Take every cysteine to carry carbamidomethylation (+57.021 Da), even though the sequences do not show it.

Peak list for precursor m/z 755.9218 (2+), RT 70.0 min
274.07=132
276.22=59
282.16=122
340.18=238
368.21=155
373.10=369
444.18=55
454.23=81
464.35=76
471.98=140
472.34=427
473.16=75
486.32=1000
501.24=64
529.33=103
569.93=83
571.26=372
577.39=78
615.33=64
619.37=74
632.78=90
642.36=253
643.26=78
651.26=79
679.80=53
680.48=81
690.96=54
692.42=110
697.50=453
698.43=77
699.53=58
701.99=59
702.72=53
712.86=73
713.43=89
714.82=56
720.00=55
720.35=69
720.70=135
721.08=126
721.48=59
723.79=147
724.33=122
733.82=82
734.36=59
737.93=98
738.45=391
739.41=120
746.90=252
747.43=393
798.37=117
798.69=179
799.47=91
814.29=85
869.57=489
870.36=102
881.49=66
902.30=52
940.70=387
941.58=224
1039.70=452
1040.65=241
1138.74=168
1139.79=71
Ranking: {"(ac)-ACVVVAATPVTKPR": "high"}
Modified residues: acetylation on the N-terminus
Molecular formula: C66H115N19O19S
Monoisotopic mass: 1509.8337 Da
Error: -3.1 ppm
Share of listed intensity explained: 52%
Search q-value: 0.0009
Protein: Uncharacterized protein (AB1Y20_009667, A0AB34K5Q2)
Location: 2-15
Species: Prymnesium parvum
Observed mass: 1509.829 Da
Order not fixed by the main ion series: A1-C2, P9-V10, T11-R14
Labelled peaks: [(274.07, "b2"), (373.10, "b3"), (444.18, "a4"), (454.23, "b4-H2O"), (472.34, "b4"), (473.16, "b4 isotope"), (501.24, "y4"), (569.93, "y11++"), (571.26, "b5"), (619.37, "y12++"), (642.36, "b6"), (643.26, "b6 isotope"), (680.48, "y6-NH3"), (697.50, "y6"), (698.43, "y6 isotope"), (713.43, "b7"), (746.90, "prec-H2O++"), (798.69, "y7"), (814.29, "b8"), (869.57, "y8"), (940.70, "y9"), (941.58, "y9 isotope"), (1039.70, "y10"), (1040.65, "y10 isotope"), (1138.74, "y11"), (1139.79, "y11 isotope")]

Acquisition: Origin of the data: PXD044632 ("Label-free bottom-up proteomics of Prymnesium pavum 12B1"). The sample originates from Prymnesium parvum. Sample details: strain: 12B1; material: lyophilized cell pellet; extract: tryptic peptides (urea/SDS lysate). Proteins were subjected to digestion with trypsin. Fragmentation by CID; spectra measured on Orbitrap Fusion. Low-resolution MS/MS; allow 0.5 m/z on fragment masses.